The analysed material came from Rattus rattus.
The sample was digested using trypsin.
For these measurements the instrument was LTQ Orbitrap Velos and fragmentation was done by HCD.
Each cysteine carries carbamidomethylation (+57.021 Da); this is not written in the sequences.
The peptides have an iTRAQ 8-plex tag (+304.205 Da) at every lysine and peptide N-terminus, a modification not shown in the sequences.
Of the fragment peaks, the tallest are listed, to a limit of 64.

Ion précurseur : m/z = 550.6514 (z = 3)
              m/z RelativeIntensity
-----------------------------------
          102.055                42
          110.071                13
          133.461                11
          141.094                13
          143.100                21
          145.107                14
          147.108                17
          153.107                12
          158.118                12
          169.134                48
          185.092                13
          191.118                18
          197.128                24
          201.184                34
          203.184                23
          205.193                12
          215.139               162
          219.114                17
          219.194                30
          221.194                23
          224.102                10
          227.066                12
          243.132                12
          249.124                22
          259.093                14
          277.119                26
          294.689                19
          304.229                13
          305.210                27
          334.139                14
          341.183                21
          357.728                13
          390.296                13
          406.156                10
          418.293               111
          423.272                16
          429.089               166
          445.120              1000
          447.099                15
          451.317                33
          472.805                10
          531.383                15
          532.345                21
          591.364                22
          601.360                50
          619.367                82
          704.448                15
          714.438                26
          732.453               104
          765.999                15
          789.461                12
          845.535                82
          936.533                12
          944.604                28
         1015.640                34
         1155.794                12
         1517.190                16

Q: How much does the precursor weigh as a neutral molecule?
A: Neutral mass = 3 × (m/z − 1.00728) = 1648.932 Da.

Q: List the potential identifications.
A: LGGSLIVAFEGSPV 99%

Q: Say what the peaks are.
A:
m/z 215.139: y2
m/z 418.293: b1
m/z 619.367: b4
m/z 732.453: b5
m/z 845.535: b6
m/z 944.604: b7
m/z 1015.640: b8
m/z 197.128: y2-H2O
m/z 341.183: y4-H2O
m/z 601.360: b4-H2O
m/z 714.438: b5-H2O
m/z 390.296: a1
m/z 704.448: a5
m/z 334.139: FEG internal
m/z 102.055: E immonium
m/z 305.210: cleaved tag

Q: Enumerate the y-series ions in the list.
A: y2.

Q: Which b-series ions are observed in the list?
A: b1, b4, b5, b6, b7 and b8.

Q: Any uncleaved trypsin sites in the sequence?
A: Missed sites: 0.